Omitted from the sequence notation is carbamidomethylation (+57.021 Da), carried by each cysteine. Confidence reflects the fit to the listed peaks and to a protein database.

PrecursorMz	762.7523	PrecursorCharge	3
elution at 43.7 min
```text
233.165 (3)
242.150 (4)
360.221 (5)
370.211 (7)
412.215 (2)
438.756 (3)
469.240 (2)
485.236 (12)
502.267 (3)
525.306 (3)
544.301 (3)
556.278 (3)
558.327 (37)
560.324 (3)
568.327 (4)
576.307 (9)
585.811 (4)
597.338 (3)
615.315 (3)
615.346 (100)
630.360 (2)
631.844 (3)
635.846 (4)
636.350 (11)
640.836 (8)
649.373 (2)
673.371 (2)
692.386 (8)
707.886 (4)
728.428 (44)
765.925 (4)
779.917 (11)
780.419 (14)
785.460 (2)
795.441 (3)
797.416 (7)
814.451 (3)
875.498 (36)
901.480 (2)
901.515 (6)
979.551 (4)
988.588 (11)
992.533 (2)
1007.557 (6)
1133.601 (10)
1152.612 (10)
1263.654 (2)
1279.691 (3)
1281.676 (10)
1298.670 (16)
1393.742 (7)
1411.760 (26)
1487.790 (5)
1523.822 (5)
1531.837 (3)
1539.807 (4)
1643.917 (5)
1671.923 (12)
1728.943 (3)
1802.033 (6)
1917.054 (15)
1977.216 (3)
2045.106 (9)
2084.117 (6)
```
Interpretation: AGLQDPSKPIGSFLFLGPTGVGK [0.99]
Calculated mass: 2285.2420 Da | Bond coverage: 13 of 22 | Taxon: Caulobacter vibrioides
Peaks accounted for: b3 = 242.150, y4 = 360.221, b4 = 370.211, b5 = 485.236, int(PIGSF) = 502.267, y6 = 558.327, y11^2+ = 568.327, b12^2+ = 576.307, y7-18 = 597.338, y7 = 615.346, y13-17^2+ = 631.844, b13-18^2+ = 640.836, y8 = 728.428, b15^2+ = 779.917, b15^2+ 13C = 780.419, b8 = 797.416, y9 = 875.498, y18^2+ = 901.515, y10 = 988.588, b20^2+ = 992.533, b10 = 1007.557, b12-18 = 1133.601, y13 = 1279.691, b13 = 1298.670, b14-18 = 1393.742, b14 = 1411.760, a16 = 1643.917, b16 = 1671.923, b17 = 1728.943, y18 = 1802.033, y19 = 1917.054, y20 = 2045.106

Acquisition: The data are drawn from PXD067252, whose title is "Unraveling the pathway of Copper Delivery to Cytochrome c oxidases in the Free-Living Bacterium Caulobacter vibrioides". The sample was sourced from Caulobacter vibrioides NA1000. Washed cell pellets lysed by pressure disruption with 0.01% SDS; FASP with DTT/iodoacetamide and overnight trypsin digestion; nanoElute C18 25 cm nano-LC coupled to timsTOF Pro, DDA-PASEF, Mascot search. Experimental condition: strain: NA1000; material: whole cells. Digestion enzyme: trypsin. Instrument | timsTOF Pro.